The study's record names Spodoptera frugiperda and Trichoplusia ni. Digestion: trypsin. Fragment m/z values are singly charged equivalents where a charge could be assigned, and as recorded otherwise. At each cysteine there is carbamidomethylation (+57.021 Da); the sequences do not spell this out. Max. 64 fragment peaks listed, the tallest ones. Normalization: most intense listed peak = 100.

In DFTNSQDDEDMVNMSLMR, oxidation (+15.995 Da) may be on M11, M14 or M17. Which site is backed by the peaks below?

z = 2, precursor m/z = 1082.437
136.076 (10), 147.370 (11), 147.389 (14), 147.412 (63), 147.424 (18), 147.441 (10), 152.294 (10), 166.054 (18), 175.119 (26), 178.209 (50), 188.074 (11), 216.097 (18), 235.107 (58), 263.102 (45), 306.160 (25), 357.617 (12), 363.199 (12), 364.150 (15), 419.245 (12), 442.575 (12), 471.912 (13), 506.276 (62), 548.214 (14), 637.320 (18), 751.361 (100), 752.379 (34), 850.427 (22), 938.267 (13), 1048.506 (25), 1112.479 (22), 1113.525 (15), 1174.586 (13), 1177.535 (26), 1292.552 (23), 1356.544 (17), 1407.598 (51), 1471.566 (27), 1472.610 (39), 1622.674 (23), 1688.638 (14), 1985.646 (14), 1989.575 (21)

When tested against y5 at 637.320, y6 at 751.361 and y7 at 850.427, the placement at M11 holds and the placement at M14 does not. What is seen for y2 at 306.160, y4 at 506.276 and y6 at 751.361 fits M11 and does not fit M17. site: M11 | peptide: DFTNSQDDEDM[Oxidation]VNMSLMR.

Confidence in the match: almost certain, 99%
Annotation:
- 175.119: y1
- 216.097: int(TN)
- 235.107: a2
- 263.102: b2
- 306.160: y2
- 364.150: b3
- 419.245: y3
- 506.276: y4
- 637.320: y5
- 751.361: y6
- 850.427: y7
- 1112.479: y9
- 1177.535: y10-64
- 1356.544: y11
- 1471.566: y12
- 1622.674: y14-64